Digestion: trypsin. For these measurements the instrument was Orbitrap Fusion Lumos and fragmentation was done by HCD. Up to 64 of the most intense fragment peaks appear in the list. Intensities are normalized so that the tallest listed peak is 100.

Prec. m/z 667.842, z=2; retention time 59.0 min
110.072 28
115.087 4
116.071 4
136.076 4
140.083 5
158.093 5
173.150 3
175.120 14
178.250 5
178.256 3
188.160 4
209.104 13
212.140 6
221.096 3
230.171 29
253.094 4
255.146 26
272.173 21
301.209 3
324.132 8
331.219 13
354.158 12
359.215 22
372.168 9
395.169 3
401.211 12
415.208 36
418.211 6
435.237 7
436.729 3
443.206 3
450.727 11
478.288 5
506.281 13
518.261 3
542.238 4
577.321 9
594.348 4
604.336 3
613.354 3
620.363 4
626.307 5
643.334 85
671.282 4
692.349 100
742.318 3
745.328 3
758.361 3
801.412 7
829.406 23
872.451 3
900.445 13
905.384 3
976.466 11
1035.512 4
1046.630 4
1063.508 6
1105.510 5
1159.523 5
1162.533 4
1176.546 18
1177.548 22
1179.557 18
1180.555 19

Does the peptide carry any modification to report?
Yes, the following: a TMT 6/10/11-plex tag on the N-terminus.

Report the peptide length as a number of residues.
It has 9 residues.

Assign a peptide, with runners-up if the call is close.
[+229.1629]-EFADHAYPR
Est. probability: 99%

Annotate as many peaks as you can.
b4 at 692.35 | y5 at 643.33 | b5++ at 415.21 | cleaved tag at 230.17 | imm(H) at 110.07 | y2-NH3 at 255.15 | b5 at 829.41 | b1 at 359.22 | y2 at 272.17 | y1 at 175.12 | b2 at 506.28 | a1 at 331.22 | internal HA at 209.10 | b6 at 900.45 | b6++ at 450.73 | y8 at 976.47 | b3 at 577.32 | internal HAY at 372.17 | internal ADH at 324.13 | y3 at 435.24 | a5 at 801.41 | y3-NH3 at 418.21 | b7 at 1063.51 | y5-NH3 at 626.31 | a2 at 478.29 | y1-NH3 at 158.09 | imm(Y) at 136.08 | a7 at 1035.51 | internal DH at 253.09 | y6 at 758.36 | internal ADHA at 395.17 | a6 at 872.45

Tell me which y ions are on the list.
y1, y2, y3, y5, y6 and y8.

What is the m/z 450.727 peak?
The annotation at m/z 450.727 is b6++, which stands for the first 6 residues (EFADHA), charge 2+.

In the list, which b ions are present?
b1, b2, b3, b4, b5, b6 and b7.

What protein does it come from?
Beta-lactamase domain protein (Dhaf_0271, B8G0S0), residues 12 to 20.